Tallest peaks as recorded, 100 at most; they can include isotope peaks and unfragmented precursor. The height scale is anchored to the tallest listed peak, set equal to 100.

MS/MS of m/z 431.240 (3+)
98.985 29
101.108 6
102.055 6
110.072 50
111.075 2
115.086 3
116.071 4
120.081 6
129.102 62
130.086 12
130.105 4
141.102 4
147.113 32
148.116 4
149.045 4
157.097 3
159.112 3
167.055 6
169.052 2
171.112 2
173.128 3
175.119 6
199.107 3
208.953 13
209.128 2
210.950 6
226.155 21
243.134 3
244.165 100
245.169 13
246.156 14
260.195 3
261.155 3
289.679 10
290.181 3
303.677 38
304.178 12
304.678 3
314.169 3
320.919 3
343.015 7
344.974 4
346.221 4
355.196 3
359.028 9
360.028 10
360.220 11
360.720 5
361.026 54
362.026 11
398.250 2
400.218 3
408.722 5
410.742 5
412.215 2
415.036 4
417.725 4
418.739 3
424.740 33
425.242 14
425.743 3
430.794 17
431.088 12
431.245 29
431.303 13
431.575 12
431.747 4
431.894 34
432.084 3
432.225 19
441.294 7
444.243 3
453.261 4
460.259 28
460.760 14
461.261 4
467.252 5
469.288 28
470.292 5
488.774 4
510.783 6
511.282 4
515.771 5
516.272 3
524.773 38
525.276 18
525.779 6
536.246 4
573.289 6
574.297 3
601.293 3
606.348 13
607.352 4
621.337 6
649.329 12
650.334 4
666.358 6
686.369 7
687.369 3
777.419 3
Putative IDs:
1. RALGAHLEAEPK, 0.90
Modifications: none; Molecular formula: C56H94N18O17; Bond coverage: 8 of 11; From protein: Gamma-taxilin (TXLNG, Q9NUQ3); Residues: 495-506; Taxon: Homo sapiens; Precursor neutral mass: 1290.698 Da; Order not fixed by the main ion series: R1-G4
Peak identities:
| m/z | ion |
|---|---|
| 244.17 | y2+ |
| 129.10 | y1-H2O+ |
| 110.07 | imm H |
| 303.68 | b6++ |
| 524.77 | b10++ |
| 424.74 | b8++ |
| 147.11 | y1+ |
| 431.25 | p+++ |
| 469.29 | b5+ |
| 460.26 | b9++ |
| 226.16 | y2-H2O+ |
| 525.28 | b10++ isotope |
| 425.24 | b8++ isotope |
| 460.76 | b9++ isotope |
| 606.35 | b6+ |
| 245.17 | y2+ isotope |
| 304.18 | b6++ isotope |
| 130.09 | y1-NH3+ |
| 360.22 | b7++ |
| 686.37 | y6+ |
| 441.29 | a5+ |
| 102.06 | imm E |
| 101.11 | imm K |
| 573.29 | y5+ |
| 525.78 | b10++ 2nd isotope |
| 470.29 | b5+ isotope |
| 360.72 | b7++ isotope |
| 515.77 | b10-H2O++ |
| 607.35 | b6+ isotope |
| 130.11 | y1-H2O+ isotope |
| 461.26 | b9++ 2nd isotope |
| 148.12 | y1+ isotope |
| 516.27 | b10-H2O++ isotope |
| 425.74 | b8++ 2nd isotope |
| 444.24 | y4+ |
| 355.20 | y3-H2O+ |
| 243.13 | int. LE |
| 314.17 | int. LEA |
| 304.68 | b6++ 2nd isotope |
| 574.30 | y5+ isotope |
| 687.37 | y6+ isotope |
| 111.08 | imm H isotope |
| 398.25 | b4+ |
| 412.22 | y7++ |
| 171.11 | int. LG |

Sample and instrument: This sample is of Homo sapiens origin. Recorded for this sample: strain: HEK293; material: cell lysate; extract: GFP-Trap affinity pull-down. Protein cleavage by trypsin. Precursors were fragmented using HCD; instrument: Q Exactive HF-X.